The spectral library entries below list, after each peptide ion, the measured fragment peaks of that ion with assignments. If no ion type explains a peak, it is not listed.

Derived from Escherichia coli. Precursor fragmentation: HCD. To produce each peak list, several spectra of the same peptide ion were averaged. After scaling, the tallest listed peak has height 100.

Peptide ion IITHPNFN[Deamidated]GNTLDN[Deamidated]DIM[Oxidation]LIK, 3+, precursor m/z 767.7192
#1 110.071 [100.0] <immonium H>
#2 120.081 [55.2] <immonium F>
#3 129.102 [53.9] <y(1)-H2O>
#4 130.086 [43.7] <y(1)-NH3>
#5 147.113 [80.4] <y(1)>
#6 187.144 [64.2] <y(3)(2+)>
#7 199.181 [92.4] <a(2)>
#8 211.120 [23.0] <int. TH-CO>
#9 212.103 [40.7] <int. PN>
#10 227.176 [37.9] <b(2)>
#11 239.114 [32.5] <int. TH>
#12 260.197 [30.8] <y(2)>
#13 310.213 [18.1] <b(3)-H2O>
#14 346.088 [31.9] <int. DN[Deamidated]D>
#15 359.171 [22.3] <int. PNF>
#16 373.281 [27.7] <y(3)>
#17 376.154 [18.9] <int. DIM[Oxidation]>
#18 437.287 [38.7] <a(4)>
#19 456.319 [29.5] <y(4)-CH4SO>
#20 465.283 [55.2] <b(4)>
#21 474.199 [22.4] <int. PNFN[Deamidated]>
#22 491.181 [23.2] <int. N[Deamidated]DIM[Oxidation]>
#23 520.317 [26.1] <y(4)>
#24 569.403 [22.8] <y(5)-CH4SO>
#25 633.402 [24.6] <y(5)>
#26 645.265 [26.2] <int. PNFN[Deamidated]GN>
#27 676.380 [20.1] <b(6)>
#28 684.431 [17.2] <y(6)-CH4SO>
#29 748.429 [26.0] <y(6)>
#30 795.454 [18.0] <a(7)>
#31 799.459 [32.6] <y(7)-CH4SO>
#32 823.442 [32.5] <b(7)>
#33 863.456 [38.7] <y(7)>
#34 914.484 [66.2] <y(8)-CH4SO>
#35 938.477 [21.9] <b(8)>
#36 978.483 [68.2] <y(8)>
#37 995.498 [36.0] <b(9)>
#38 1091.559 [16.6] <y(9)>
#39 1109.539 [41.3] <b(10)>
Assignment confidence: 0.98

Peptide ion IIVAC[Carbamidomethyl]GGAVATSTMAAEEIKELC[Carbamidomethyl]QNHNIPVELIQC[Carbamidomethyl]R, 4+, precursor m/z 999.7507
#1 275.081 [13.3] <int. C[Carbamidomethyl]GG>
#2 284.197 [10.3] <int. IVA>
#3 285.156 [8.6] <int. GGAV>
#4 318.123 [6.6] <y(2)-NH3>
#5 326.244 [44.2] <b(3)>
#6 331.143 [13.1] <int. VAC[Carbamidomethyl]>
#7 397.281 [15.6] <b(4)>
#8 444.228 [6.8] <int. IVAC[Carbamidomethyl]>
#9 463.208 [7.1] <y(3)>
#10 689.380 [8.5] <y(5)>
#11 742.393 [7.6] <b(8)>
#12 818.420 [6.4] <y(6)>
#13 995.161 [6.0] <y(25)(3+)>
#14 1011.998 [7.2] <y(16)(2+)>
#15 1014.541 [100.0] <y(8)>
#16 1028.839 [12.2] <y(26)(3+)>
#17 1052.515 [26.6] <y(27)(3+)>
#18 1076.045 [12.2] <y(17)(2+)>
#19 1085.537 [16.9] <y(28)(3+)>
#20 1127.626 [14.8] <y(9)>
#21 1132.585 [9.7] <y(18)(2+)>
#22 1147.233 [18.8] <y(31)(3+)>
#23 1197.110 [9.8] <y(19)(2+)>
#24 1200.577 [15.2] <y(32)(3+)>
#25 1224.257 [11.2] <y(33)(3+)>
#26 1241.668 [16.8] <y(10)>
#27 1257.279 [5.7] <y(34)(3+)>
#28 1261.637 [14.3] <y(20)(2+)>
#29 1297.157 [23.3] <y(21)(2+)>
#30 1332.672 [28.2] <b(14)>
#31 1398.189 [16.8] <y(23)(2+)>
#32 1448.709 [16.9] <y(24)(2+)>
#33 1492.224 [27.9] <y(25)(2+)>
#34 1534.242 [7.0] <y(26)-NH3(2+)>
#35 1542.749 [36.1] <y(26)(2+)>
#36 1569.759 [11.7] <y(27)-NH3(2+)>
#37 1578.268 [47.7] <y(27)(2+)>
#38 1627.802 [13.8] <y(28)(2+)>
#39 1720.338 [5.7] <y(31)(2+)>
Assignment confidence: 0.99